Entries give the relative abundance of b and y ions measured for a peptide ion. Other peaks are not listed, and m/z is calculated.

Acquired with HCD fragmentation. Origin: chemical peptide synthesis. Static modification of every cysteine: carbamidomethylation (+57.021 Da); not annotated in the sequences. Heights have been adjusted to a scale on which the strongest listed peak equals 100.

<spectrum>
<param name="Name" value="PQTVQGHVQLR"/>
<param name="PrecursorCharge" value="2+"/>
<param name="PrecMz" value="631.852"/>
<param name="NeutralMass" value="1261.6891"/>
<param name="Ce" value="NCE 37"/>
<mz_array>175.119 226.119 288.203 327.166 416.262 419.238 515.330 652.389 709.410 837.469 936.537 1037.585 1165.644</mz_array>
<intensity_array>32.8 100.0 9.7 33.2 12.1 2.8 15.4 18.4 62.0 72.9 45.3 95.1 11.6</intensity_array>
<ion>"y1" "b2" "y2" "b3" "y3" "y7++" "y4" "y5" "y6" "y7" "y8" "y9" "y10"</ion>
</spectrum>

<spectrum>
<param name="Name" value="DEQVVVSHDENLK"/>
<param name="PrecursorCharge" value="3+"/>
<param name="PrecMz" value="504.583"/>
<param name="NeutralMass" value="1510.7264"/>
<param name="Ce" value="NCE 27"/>
<mz_array>147.113 245.077 260.197 373.135 374.240 378.188 421.704 471.238 472.204 503.282 520.772 570.306 618.309 634.336 698.857 755.368 757.373 842.400 894.432 941.469 1040.537</mz_array>
<intensity_array>10.0 55.6 3.3 28.5 2.8 12.2 38.0 69.0 5.5 6.1 99.1 100.0 12.1 59.4 2.3 11.1 0.6 32.1 2.4 19.4 11.0</intensity_array>
<ion>"y1" "b2" "y2" "b3" "y3" "y6++" "y7++" "y8++" "b4" "y4" "y9++" "y10++" "y5" "y11++" "y12++" "y6" "b7" "y7" "b8" "y8" "y9"</ion>
</spectrum>

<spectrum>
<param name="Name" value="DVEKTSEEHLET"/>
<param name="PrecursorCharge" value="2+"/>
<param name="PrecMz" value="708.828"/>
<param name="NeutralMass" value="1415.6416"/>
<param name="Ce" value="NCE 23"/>
<mz_array>120.066 215.103 249.108 344.145 362.192 472.240 499.251 528.236 537.259 573.288 584.778 601.780 628.294 649.299 651.315 660.320 757.336 789.362 844.368 918.405 945.416 1055.464 1073.511 1168.548 1202.554</mz_array>
<intensity_array>0.6 6.5 1.8 3.9 3.1 2.0 5.8 29.2 6.0 3.9 43.7 12.6 5.8 100.0 6.4 1.8 1.3 4.8 5.6 4.9 10.6 7.3 3.3 3.1 1.3</intensity_array>
<ion>"y1" "b2" "y2" "b3" "y3" "b4" "y4" "b9++" "y9++" "b5" "b10++" "y10++" "y5" "b11++" "y11++" "b6" "y6" "b7" "y7" "b8" "y8" "b9" "y9" "b10" "y10"</ion>
</spectrum>

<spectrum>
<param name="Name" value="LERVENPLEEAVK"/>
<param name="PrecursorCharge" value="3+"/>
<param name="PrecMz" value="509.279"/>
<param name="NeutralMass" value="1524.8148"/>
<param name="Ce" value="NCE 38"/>
<mz_array>147.113 243.134 246.181 314.177 317.218 371.198 393.224 399.235 419.725 446.261 498.303 575.304 627.346 688.388 706.873 741.389 785.440 838.442 899.483 951.526</mz_array>
<intensity_array>26.2 8.0 13.5 1.8 13.9 6.5 12.1 13.8 5.1 11.2 5.7 39.9 39.4 20.7 2.4 100.0 15.9 2.1 0.8 1.8</intensity_array>
<ion>"y1" "b2" "y2" "b5++" "y3" "b6++" "y7++" "b3" "b7++" "y4" "b4" "y5" "b5" "y6" "y12++" "b6" "y7" "b7" "y8" "b8"</ion>
</spectrum>

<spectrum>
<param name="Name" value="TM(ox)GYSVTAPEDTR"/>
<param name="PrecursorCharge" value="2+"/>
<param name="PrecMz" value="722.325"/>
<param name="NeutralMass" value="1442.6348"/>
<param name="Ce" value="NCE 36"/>
<mz_array>175.119 249.090 276.167 306.112 391.194 469.175 556.207 617.289 688.326 789.374 888.442 975.474 1138.537 1195.559</mz_array>
<intensity_array>10.7 36.6 100.0 28.2 6.7 3.0 1.2 38.4 22.7 55.2 21.6 49.9 8.6 36.3</intensity_array>
<ion>"y1" "b2" "y2" "b3" "y3" "b4" "b5" "y5" "y6" "y7" "y8" "y9" "y10" "y11"</ion>
</spectrum>

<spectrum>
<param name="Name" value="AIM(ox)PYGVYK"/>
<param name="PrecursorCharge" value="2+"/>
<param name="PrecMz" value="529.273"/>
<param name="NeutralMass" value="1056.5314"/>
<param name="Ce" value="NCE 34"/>
<mz_array>147.113 185.128 310.176 332.164 363.695 409.245 437.212 466.266 629.329 726.382 873.417</mz_array>
<intensity_array>14.1 53.3 23.6 16.8 4.8 4.3 12.5 29.2 15.1 100.0 25.9</intensity_array>
<ion>"y1" "b2" "y2" "b3" "y6++" "y3" "y7++" "y4" "y5" "y6" "y7"</ion>
</spectrum>